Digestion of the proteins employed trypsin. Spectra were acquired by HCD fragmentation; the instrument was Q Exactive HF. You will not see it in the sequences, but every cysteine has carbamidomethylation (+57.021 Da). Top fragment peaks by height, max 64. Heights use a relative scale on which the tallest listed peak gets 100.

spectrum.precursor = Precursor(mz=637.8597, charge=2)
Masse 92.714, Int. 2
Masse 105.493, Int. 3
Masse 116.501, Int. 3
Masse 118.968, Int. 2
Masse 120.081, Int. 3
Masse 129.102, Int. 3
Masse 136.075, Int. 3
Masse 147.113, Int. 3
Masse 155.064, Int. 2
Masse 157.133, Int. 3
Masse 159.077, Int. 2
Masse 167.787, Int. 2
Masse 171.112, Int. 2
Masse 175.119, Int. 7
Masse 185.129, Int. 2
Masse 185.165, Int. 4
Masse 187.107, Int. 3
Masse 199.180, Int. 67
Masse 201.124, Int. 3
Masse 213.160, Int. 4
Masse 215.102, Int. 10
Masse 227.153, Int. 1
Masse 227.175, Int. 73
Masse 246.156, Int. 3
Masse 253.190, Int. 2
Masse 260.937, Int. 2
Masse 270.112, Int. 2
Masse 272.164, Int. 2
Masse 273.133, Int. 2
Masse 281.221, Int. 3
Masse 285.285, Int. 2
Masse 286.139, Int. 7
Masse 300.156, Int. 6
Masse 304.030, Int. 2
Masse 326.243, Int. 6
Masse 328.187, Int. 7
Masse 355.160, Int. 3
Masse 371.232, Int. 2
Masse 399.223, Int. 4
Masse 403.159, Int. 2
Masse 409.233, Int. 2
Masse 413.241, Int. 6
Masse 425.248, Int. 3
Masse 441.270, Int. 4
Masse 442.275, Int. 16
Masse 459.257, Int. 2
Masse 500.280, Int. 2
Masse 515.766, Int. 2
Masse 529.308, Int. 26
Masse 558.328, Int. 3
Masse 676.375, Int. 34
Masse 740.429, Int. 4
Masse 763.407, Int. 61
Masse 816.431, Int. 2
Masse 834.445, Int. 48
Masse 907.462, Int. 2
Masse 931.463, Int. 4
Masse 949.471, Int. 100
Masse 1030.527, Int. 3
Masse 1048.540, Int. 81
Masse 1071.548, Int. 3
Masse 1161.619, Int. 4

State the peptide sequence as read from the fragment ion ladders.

The precursor appears at m/z 637.8597 with charge 2+; its neutral mass is 1273.705 Da.

From a start of water plus a proton (19.018), the y ions read from the C-terminal end:
y1 175.119: +156.101 = R
y2 246.156: +71.037 = A
y4 442.275: +196.119 = tentatively P + V, order unknown
y5 529.308: +87.033 = S
y6 676.375: +147.067 = F
y7 763.407: +87.032 = S
y8 834.445: +71.038 = A
y9 949.471: +115.026 = D
y10 1048.540: +99.069 = V
y11 1161.619: +113.079 = L/I
Delta (MH+ - last y): 113.09 = L/I

b series, read from the N-terminus, beginning at a proton (1.007):
b2 227.175: +226.168 = perhaps L/I + L/I
b3 326.243: +99.068 = V
b4 441.270: +115.027 = D

That gives LLVDASFS[gap 196.119]AR; these steps do not settle the rest. L is written for L/I.

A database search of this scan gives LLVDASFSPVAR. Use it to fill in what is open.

Gap 196.119 -> PV (196.121)
Calculated mass 1273.703 Da; observed 1273.705 Da.

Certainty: 0.99
Interpreted peaks: 175.119 y1 | 246.156 y2 | 442.275 y4 | 529.308 y5 | 676.375 y6 | 763.407 y7 | 834.445 y8 | 949.471 y9 | 1048.540 y10 | 1161.619 y11 | 227.175 b2 | 326.243 b3 | 441.270 b4 | 425.248 y4-NH3 | 816.431 y8-H2O | 931.463 y9-H2O | 1030.527 y10-H2O | 515.766 y10-H2O++ | 199.180 a2 | 159.077 int(AS) | 171.112 int(VA) | 185.165 int(LV-CO) | 187.107 int(VD-CO) | 213.160 int(LV) | 215.102 int(VD) | 286.139 int(VDA) | 328.187 int(LVD) | 399.223 int(LVDA) | 120.081 immonium F